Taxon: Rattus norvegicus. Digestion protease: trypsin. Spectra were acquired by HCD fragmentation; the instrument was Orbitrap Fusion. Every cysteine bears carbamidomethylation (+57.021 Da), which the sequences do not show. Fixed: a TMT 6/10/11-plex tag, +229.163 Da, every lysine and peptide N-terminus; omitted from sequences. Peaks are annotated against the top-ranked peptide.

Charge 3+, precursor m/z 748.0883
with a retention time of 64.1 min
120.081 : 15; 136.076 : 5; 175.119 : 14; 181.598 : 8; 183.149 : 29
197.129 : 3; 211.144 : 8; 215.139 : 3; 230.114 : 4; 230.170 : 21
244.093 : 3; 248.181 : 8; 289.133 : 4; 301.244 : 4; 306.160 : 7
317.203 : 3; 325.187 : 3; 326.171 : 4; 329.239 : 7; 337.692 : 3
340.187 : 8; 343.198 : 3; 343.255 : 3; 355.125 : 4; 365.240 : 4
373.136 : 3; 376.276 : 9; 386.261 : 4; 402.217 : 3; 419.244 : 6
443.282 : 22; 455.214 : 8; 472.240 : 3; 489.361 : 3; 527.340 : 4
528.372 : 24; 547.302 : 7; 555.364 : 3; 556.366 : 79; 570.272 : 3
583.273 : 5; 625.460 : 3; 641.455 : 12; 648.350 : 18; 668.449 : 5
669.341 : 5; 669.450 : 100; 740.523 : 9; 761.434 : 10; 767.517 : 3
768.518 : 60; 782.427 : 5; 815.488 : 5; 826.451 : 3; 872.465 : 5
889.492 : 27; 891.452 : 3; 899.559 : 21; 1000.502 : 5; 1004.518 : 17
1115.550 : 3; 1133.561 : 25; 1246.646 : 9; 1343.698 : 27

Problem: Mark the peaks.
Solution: 175.119 y1+, 183.149 int. PI-CO, 197.129 int. LT-H2O, 211.144 int. PI, 215.139 int. LT, 230.114 int. TQ, 230.170 whole tag, 244.093 int. DQ, 289.133 y2-NH3+, 301.244 a1+, 306.160 y2+, 325.187 int. QLT-H2O, 329.239 b1+, 340.187 int. PIE, 343.198 int. QLT, 355.125 int. EDQ-H2O, 373.136 int. EDQ, 386.261 b2+, 402.217 y3-NH3+, 419.244 y3+, 443.282 b3+, 455.214 int. PIED, 528.372 a4+, 547.302 y4+, 556.366 b4+, 583.273 int. PIEDQ, 641.455 a5+, 648.350 y5+, 669.450 b5+, 740.523 a6+, 761.434 y6+, 768.518 b6+, 872.465 y7-NH3+, 889.492 y7+, 899.559 b7+, 1004.518 y8+, 1115.550 y9-H2O+, 1133.561 y9+, 1246.646 y10+, 1343.698 y11+

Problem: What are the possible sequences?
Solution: VGGILVMPIEDQLTQIMR
Match confidence: 0.99

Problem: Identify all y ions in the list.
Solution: y1, y2, y3, y4, y5, y6, y7, y8, y9, y10 and y11.

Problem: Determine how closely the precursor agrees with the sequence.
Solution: With a calculated m/z of 748.0882, the error comes to +0.1 ppm.